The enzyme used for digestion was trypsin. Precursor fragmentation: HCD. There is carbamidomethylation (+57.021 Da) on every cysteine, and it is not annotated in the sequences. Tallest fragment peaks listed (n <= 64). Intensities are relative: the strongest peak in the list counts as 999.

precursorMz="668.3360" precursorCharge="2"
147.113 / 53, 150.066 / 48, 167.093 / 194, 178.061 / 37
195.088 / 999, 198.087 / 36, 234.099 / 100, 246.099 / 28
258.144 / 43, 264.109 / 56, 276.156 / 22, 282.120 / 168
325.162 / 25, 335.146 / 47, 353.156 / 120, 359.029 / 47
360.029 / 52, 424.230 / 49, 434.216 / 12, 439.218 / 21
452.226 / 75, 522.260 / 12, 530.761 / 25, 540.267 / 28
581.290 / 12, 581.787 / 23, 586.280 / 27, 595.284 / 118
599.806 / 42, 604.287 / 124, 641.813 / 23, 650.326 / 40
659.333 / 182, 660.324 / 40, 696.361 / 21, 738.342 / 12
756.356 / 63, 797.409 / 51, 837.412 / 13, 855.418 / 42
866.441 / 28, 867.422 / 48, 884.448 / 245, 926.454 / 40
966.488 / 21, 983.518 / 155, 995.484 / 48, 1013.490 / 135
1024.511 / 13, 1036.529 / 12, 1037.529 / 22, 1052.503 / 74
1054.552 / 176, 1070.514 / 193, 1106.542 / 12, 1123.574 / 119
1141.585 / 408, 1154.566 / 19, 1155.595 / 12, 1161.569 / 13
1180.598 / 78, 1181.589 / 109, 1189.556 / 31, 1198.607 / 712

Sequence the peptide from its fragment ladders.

The precursor has m/z 668.3360 and charge 2+, which gives a neutral mass of 1334.657 Da.

Beginning at water plus a proton (19.018), read the y ions from the C-terminus:
y1 147.113: +128.095 = K
y2 276.156: +129.043 = E
y3 439.218: +163.062 = Y
y4 540.267: +101.049 = T
y5 696.361: +156.094 = R
y6 797.409: +101.048 = T
y7 884.448: +87.039 = S
y8 983.518: +99.070 = V
y9 1054.552: +71.034 = A
y10 1141.585: +87.033 = S
y11 1198.607: +57.022 = G
Beyond the last y ion, up to the whole peptide (MH+): 137.06 = H

Reading the b ions from the N-terminus, with a proton (1.007) as the start:
b2 195.088: +194.081 = a gap, perhaps G + H
b3 282.120: +87.032 = S
b4 353.156: +71.036 = A
b5 452.226: +99.070 = V
b ion 1189.556: +737.330 = a gap that this step does not resolve
From the end of the b ladder to the whole peptide (MH+, less water): 128.10 = K

Peptide: HGSAVSTRTYEK | calculated mass: 1334.658 Da.

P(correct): 99%
Peaks accounted for: y_1 (147.113), a_2 (167.093), b_2 (195.088), y_2-H2O (258.144), b_3-H2O (264.109), y_2 (276.156), b_3 (282.120), a_4 (325.162), b_4-H2O (335.146), b_4 (353.156), a_5 (424.230), b_5-H2O (434.216), y_3 (439.218), b_5 (452.226), y_4-H2O (522.260), b_10(2+) (530.761), y_4 (540.267), b_11-H2O(2+) (586.280), b_11(2+) (595.284), y_11(2+) (599.806), precursor-H2O(2+) (659.333), y_5 (696.361), y_6 (797.409), y_7-H2O (866.441), y_7-NH3 (867.422), y_7 (884.448), y_8-NH3 (966.488), y_8 (983.518), y_9-NH3 (1037.529), y_9 (1054.552), y_10-H2O (1123.574), y_10 (1141.585), a_11 (1161.569), y_11-H2O (1180.598), y_11-NH3 (1181.589), b_11 (1189.556), y_11 (1198.607)